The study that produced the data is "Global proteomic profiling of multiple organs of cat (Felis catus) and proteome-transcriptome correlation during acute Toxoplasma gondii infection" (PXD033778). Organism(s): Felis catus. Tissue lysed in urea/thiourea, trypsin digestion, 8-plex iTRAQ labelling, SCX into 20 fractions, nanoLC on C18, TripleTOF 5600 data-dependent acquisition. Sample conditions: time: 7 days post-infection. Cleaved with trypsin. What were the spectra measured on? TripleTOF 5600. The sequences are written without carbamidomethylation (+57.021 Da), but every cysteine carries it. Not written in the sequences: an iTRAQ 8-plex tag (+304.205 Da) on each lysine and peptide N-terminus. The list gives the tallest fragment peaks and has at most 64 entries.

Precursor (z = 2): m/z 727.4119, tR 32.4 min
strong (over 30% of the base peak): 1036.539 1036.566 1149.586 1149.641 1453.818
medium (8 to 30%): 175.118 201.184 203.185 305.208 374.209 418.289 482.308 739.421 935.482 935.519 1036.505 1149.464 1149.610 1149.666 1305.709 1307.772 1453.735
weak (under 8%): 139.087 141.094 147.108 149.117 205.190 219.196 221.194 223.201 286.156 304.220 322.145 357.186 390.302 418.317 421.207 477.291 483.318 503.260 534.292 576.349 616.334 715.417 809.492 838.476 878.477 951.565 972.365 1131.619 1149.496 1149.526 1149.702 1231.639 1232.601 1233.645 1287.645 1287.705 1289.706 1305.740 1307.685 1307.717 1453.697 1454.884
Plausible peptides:
* ITGYVIEAQR | 99%
Modified residues: only the fixed ones
Molecular formula: C58[13C]7H108N17[15N]O19
Bonds covered: 8 of 9
Precursor neutral mass: 1452.809 Da
Explained peaks:
ion	m/z
precursor	1453.818
y9	1036.539
b1	418.289
y8	935.482
y1	175.118
y3	374.209
b4	739.421
intact tag	305.208
y7	878.477
b5	838.476
b6	951.565
y6	715.417
a1	390.302
b3	576.349
y2-NH3	286.156
y4	503.260
y5	616.334
y3-NH3	357.186